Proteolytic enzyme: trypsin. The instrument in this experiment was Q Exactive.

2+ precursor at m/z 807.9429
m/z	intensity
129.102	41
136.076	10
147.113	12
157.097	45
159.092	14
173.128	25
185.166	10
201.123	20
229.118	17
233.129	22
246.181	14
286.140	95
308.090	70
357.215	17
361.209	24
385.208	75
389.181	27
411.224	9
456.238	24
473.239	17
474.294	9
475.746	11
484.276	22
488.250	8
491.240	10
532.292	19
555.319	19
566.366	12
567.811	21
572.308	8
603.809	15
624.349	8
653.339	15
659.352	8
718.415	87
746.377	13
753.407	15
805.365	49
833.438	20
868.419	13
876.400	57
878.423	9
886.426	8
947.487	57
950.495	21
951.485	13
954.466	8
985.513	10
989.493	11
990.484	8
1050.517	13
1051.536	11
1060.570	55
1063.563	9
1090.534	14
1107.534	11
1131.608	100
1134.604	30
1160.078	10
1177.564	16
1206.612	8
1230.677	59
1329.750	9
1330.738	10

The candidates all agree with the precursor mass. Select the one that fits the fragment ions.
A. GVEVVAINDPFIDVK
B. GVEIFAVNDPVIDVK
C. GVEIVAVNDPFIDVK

Selected: A, GVEVVAINDPFIDVK.

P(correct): 0.99
Fragment matches: 147.11 (y1); 246.18 (y2); 361.21 (y3); 474.29 (y4); 718.42 (y6); 833.44 (y7); 947.49 (y8); 1060.57 (y9); 1131.61 (y10); 1230.68 (y11); 1329.75 (y12); 157.10 (b2); 286.14 (b3); 385.21 (b4); 484.28 (b5); 555.32 (b6); 129.10 (a2); 357.22 (a4); 201.12 (internal VE-CO); 229.12 (internal VE); 473.24 (internal DPFI); 572.31 (internal PFIDV)